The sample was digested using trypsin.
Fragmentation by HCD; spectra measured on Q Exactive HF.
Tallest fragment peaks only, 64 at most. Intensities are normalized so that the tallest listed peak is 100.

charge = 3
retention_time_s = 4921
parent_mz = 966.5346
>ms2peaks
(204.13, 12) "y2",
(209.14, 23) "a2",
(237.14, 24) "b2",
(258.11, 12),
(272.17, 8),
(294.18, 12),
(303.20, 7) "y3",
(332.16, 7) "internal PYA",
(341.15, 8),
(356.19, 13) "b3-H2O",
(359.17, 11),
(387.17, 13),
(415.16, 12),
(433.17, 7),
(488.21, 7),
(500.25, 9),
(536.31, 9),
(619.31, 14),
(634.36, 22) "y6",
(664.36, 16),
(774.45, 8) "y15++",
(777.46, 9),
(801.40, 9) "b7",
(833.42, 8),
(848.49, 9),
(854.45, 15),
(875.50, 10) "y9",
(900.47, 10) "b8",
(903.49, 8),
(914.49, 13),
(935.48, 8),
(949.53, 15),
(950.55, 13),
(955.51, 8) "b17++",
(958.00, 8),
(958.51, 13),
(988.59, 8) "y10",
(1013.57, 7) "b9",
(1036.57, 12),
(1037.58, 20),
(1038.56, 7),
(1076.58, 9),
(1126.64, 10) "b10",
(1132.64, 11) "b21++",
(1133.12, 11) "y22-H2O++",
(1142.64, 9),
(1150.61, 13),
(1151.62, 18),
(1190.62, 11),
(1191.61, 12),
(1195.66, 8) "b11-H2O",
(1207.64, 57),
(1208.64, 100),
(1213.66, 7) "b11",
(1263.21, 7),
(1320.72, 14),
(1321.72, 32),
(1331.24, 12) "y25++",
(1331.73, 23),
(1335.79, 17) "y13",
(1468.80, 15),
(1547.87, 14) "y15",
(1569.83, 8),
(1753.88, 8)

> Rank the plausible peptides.
- HVHQIDAVLLSHPDPLHLGALPYAVGK, firm, 99%

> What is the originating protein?
Cleavage and polyadenylation specificity factor subunit 2 (CPSF2, Q9P2I0), residues 51 to 77.

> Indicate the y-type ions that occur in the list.
y2, y3, y6, y9, y10, y13, y15 and y25.

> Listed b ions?
b2, b7, b8, b9, b10, b11, b17 and b21.

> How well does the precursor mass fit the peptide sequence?
Expected m/z 966.5310; deviation +3.7 ppm.